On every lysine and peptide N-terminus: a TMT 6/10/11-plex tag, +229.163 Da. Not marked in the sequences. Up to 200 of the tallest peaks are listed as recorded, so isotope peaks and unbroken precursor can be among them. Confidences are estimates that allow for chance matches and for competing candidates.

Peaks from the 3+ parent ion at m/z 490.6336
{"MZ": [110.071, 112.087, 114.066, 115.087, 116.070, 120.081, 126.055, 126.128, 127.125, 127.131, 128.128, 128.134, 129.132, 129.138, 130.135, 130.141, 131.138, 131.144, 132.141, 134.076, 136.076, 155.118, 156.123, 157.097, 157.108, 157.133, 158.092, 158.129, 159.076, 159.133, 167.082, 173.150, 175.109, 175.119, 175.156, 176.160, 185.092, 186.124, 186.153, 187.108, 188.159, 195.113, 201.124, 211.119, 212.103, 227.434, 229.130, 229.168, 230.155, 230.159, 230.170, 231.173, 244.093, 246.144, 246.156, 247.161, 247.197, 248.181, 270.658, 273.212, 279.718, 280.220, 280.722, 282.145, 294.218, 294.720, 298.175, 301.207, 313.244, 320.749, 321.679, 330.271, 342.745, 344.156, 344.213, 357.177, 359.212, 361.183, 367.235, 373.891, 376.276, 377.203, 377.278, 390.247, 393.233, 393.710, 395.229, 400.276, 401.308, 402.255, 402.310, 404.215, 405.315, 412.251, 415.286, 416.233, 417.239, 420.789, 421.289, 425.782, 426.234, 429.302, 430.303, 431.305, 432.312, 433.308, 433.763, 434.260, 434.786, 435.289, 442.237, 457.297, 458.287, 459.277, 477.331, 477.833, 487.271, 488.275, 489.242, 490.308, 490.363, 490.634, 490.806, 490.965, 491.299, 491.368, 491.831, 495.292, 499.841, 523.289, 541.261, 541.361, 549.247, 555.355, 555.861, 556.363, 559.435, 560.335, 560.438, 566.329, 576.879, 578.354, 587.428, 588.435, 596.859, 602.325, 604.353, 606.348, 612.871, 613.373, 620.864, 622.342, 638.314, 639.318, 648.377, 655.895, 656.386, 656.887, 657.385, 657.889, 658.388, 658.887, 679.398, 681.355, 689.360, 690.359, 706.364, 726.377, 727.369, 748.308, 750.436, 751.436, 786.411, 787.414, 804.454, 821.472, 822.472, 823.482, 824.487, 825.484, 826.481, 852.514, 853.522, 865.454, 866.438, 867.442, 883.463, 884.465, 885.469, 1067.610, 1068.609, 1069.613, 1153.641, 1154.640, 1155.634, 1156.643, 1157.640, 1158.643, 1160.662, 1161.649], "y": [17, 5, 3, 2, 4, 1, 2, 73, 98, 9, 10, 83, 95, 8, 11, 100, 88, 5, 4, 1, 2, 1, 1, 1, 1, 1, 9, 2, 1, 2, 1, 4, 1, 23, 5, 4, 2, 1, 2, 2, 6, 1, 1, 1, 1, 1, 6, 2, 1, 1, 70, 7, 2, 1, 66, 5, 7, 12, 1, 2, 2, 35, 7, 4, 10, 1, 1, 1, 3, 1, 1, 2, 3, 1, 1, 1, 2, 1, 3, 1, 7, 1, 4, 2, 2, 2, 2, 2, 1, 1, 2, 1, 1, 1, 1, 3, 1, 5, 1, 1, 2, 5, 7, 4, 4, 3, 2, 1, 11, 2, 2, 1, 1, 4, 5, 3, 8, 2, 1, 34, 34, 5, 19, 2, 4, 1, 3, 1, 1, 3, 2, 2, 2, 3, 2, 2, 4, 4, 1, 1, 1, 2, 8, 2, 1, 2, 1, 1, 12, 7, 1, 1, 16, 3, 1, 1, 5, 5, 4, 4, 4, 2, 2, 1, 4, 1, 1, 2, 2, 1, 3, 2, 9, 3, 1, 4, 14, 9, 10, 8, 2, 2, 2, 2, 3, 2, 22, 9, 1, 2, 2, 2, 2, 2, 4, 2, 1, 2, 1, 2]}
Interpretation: KPPSLQDAR [very high]
Mods: only the fixed ones
Precursor error: +1.5 ppm
Intensity explained: 66%
Bonds covered: 7 of 8
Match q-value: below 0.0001
From protein: Ras association domain-containing protein 1 (RASSF1, Q9NS23)
Precursor neutral mass: 1468.879 Da
Residues whose order the peaks leave open: L5-Q6
Assigned peaks: y1 (175.119), y2 (246.156), y3 (361.183), y5 (602.325), y6 (689.360), y7 (786.411), y7(2+) (393.710), y8 (883.463), y8(2+) (442.237), b1 (587.428), b1(2+) (294.218), b2(2+) (342.745), b4(2+) (434.786), b6(2+) (555.355), b7(2+) (612.871), y1-H2O (157.108), y1-NH3 (158.092), y2-NH3 (229.130), y3-NH3 (344.156), y8-H2O (865.454), y8-NH3 (866.438), b4-H2O(2+) (425.782), b7-NH3(2+) (604.353), a1 (559.435), p(3+) (490.634), PPS internal (282.145), PSL internal (298.175), LQD internal (357.177), PPSL internal (395.229), PSLQ internal (426.234), PPSLQ internal (523.289), PSLQD internal (541.261), PPSLQD internal (638.314), imm(R-NH3) (112.087), tag ion (230.170), reporter (126.128), reporter (127.125), reporter (127.131), reporter (128.128), reporter (128.134), reporter (129.132), reporter (129.138), reporter (130.135), reporter (130.141), reporter (131.138), reporter (131.144), reporter iso1 (132.141), tag ion iso1 (231.173), y2 iso1 (247.161), b1(2+) iso1 (294.720), b4(2+) iso1 (435.289), p(3+) iso1 (490.965), b6(2+) iso1 (555.861), b6(2+) iso2 (556.363), a1 iso1 (560.438), b1 iso1 (588.435), b7(2+) iso1 (613.373), PPSLQD internal iso1 (639.318), y6 iso1 (690.359), y7 iso1 (787.414), y8-NH3 iso1 (867.442), y8 iso1 (884.465), y8 iso2 (885.469)

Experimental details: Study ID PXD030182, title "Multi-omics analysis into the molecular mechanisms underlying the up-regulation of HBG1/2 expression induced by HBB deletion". Sampled organism(s): Homo sapiens. The peptides come from proteins digested with trypsin. MS instrument: LTQ Orbitrap | fragmentation: HCD.